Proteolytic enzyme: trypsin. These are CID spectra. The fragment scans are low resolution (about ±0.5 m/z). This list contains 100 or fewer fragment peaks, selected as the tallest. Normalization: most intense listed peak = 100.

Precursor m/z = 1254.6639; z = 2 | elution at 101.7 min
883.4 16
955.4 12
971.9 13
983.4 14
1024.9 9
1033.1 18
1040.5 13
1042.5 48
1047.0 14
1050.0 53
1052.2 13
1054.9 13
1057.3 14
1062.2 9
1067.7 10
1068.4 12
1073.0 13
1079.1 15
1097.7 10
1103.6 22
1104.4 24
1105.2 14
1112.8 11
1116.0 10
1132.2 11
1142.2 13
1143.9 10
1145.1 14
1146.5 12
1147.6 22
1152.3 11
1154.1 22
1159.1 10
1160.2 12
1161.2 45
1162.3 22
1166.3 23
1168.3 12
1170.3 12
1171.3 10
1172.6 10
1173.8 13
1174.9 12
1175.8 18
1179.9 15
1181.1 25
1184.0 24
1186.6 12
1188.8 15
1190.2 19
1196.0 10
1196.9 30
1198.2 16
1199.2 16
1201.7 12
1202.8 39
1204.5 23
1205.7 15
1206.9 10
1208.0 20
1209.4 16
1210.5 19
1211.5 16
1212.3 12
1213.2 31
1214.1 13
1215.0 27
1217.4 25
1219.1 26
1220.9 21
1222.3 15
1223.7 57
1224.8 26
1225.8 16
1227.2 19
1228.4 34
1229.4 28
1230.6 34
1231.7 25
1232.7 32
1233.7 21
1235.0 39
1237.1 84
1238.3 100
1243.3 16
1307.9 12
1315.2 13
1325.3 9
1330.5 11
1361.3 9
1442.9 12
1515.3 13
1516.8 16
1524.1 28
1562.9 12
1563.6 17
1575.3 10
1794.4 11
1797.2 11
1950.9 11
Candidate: AIGQTELNASNPEEVLQLAAQRR
Chance of being right: 0.90
Other candidates: none close
Theoretical neutral mass: 2507.3092 Da; Share of listed intensity explained: 5%; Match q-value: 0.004; Order not fixed by the main ion series: A1-S10, N11-P12, V15-R23
Fragment matches: 1054.9 is y9, 1184.0 is y10, 1196.9 is b12, 1307.9 is b13-H2O, 1524.1 is y13